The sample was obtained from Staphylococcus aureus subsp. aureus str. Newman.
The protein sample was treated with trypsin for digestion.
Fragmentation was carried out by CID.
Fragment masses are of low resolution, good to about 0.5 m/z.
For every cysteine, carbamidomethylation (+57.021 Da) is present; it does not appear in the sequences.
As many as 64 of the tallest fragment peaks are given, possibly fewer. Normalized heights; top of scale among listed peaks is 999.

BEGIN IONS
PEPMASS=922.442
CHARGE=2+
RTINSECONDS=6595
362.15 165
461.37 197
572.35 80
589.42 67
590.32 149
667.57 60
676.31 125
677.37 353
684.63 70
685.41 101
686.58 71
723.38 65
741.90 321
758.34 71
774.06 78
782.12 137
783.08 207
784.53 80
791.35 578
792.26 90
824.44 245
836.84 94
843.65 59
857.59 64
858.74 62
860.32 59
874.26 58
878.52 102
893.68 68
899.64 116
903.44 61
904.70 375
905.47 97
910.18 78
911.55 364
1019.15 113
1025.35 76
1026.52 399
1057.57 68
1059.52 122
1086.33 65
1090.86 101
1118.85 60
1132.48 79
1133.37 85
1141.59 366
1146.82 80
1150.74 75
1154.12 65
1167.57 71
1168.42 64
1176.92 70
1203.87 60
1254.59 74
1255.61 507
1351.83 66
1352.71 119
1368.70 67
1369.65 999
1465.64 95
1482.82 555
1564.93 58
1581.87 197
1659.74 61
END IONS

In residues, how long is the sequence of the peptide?
Peptide length = 15 residues.

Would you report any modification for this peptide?
Yes, specifically a heavy SILAC label on R15.

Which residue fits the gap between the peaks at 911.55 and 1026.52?
The distance between the peaks is 114.97, which fits the residue mass of aspartate (D), 115.03.

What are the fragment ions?
461.37 -> y3 +YLR[Label:13C(6)15N(4)]; 590.32 -> y4 +E; 677.37 -> y5 +S; 824.44 -> y6 +F; 911.55 -> y7 +S; 1026.52 -> y8 +D; 1141.59 -> y9 +D; 1255.61 -> y10 +N; 1369.65 -> y11 +N; 1482.82 -> y12 +L; 741.90 -> y12++; 1581.87 -> y13 +V; 791.35 -> y13++; 362.15 -> b3 +YVV; 589.42 -> b5 +LN; 1167.57 -> b10; 1254.59 -> b11 +S; 1659.74 -> b14 +EYL; 1352.71 -> y11-NH3; 676.31 -> y11-H2O++; 1465.64 -> y12-NH3; 685.41 -> b6-H2O; 572.35 -> b5-NH3 or y4-H2O; 1168.42 -> b10 13C

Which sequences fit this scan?
YVVLNNDDSFSEYLR[Label:13C(6)15N(4)]
Confidence in the match: almost certain

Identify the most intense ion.
What appears at m/z 1369.65 is y11, namely the last 11 residues (NNDDSFSEYLR), charge 1+.

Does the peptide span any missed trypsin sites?
No site was missed.

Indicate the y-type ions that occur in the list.
y3, y4, y5, y6, y7, y8, y9, y10, y11, y12 and y13.

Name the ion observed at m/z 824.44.
The peak at m/z 824.44 is the ion y6, which here means the last 6 residues (FSEYLR), charge 1+.